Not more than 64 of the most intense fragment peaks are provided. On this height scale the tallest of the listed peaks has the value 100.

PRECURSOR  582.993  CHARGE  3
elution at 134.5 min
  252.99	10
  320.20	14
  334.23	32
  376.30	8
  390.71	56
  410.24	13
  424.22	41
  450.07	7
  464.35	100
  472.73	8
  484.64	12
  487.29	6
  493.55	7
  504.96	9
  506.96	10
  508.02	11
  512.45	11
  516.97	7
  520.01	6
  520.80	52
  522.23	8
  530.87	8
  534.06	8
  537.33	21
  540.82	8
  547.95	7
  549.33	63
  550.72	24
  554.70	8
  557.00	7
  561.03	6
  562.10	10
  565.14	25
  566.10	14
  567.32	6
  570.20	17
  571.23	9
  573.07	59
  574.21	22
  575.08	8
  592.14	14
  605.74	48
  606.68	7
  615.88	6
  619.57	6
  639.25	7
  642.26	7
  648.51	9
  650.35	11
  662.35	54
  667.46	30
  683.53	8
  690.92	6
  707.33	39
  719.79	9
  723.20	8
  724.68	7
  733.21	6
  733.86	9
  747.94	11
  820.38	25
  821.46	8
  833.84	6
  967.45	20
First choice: (+229.16)-WNHLFLGILGNPH (prob. 0.99)
Modified residues: a TMT 6/10/11-plex tag on the N-terminus
Formula: C81[13C]4H124N21[15N]O18
Protein match: Dynein heavy chain (PAPYR_11509, A0ABQ8U988)
Residues: 1052-1064
Protein's organism: Paratrimastix pyriformis
Peptide ends: one end was not made by the enzyme
Residues whose order the peaks leave open: W1-H3, P12-H13
Fragment matches: y2 = 252.99; b3++ = 334.23; b4++ = 390.71; y4 = 424.22; b5++ = 464.35; y9++ = 484.64; b6++ = 520.80; y5 = 537.33; b7++ = 549.33; b8++ = 605.74; a3 = 639.25; y6 = 650.35; b9++ = 662.35; b3 = 667.46; b10++ = 690.92; y7 = 707.33; b11++ = 747.94; y8 = 820.38; y8 M+1 = 821.46; y9 = 967.45

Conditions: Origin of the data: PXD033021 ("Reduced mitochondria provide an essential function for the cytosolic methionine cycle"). The biological source of the sample is Paratrimastix pyriformis. Recorded for this sample: material: cells; tmt channels: differential centrifugation subcellular fractions (LOPIT). Digestion was done with trypsin. Fragmentation by CID; spectra measured on Orbitrap Fusion. The fragment scans are low resolution (about ±0.5 m/z).